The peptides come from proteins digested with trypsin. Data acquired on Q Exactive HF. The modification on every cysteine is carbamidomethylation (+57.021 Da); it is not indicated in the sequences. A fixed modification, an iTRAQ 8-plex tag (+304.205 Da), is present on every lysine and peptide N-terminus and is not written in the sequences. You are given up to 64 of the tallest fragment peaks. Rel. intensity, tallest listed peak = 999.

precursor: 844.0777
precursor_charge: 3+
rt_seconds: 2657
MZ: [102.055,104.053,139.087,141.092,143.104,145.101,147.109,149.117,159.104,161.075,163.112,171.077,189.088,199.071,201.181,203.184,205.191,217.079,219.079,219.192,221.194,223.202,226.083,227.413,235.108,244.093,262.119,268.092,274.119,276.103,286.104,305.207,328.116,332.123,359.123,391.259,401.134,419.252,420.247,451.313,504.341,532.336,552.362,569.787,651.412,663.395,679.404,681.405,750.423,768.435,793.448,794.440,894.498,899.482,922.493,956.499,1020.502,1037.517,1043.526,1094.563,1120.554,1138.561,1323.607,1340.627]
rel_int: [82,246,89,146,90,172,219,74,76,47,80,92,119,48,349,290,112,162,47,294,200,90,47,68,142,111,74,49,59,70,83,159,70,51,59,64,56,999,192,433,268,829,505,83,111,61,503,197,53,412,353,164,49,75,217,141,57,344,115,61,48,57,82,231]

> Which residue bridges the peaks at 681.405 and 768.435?
gap=87.030; residue=serine (S); residue mass=87.032

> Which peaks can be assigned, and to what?
y1 +K	451.313
y2 +T	552.362
y3 +E	681.405
y4 +S	768.435
y5 +M	899.482
y6 +G	956.499
y7 +S	1043.526
b1 +N	419.252
b2 +I	532.336
b3 +F	679.404
b4 +N	793.448
b5 +E	922.493
b6 +D	1037.517
b7 +T	1138.561
b9 +SD	1340.627
y3-H2O	663.395
y4-H2O	750.423
b6-NH3	1020.502
b7-H2O	1120.554
b9-NH3	1323.607
a1	391.259
a2	504.341
a3	651.412
a5	894.498
int TS-H2O	171.077
int TS	189.088
int DT-H2O	199.071
int DT	217.079
int MS	219.079
int NE-H2O	226.083
int FS	235.108
int NE	244.093
int FN	262.119
imm(E)	102.055
imm(M)	104.053

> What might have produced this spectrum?
1. NIFNEDTSDFSGMSETK	0.99

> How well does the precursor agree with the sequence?
theoretical_mz=844.0791; error=-1.7 ppm.

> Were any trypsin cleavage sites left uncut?
Zero missed sites.

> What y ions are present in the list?
y1, y2, y3, y4, y5, y6 and y7.

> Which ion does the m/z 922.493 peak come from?
The peak at m/z 922.493 is assigned to b5, which represents the first 5 residues (NIFNE), charge 1+.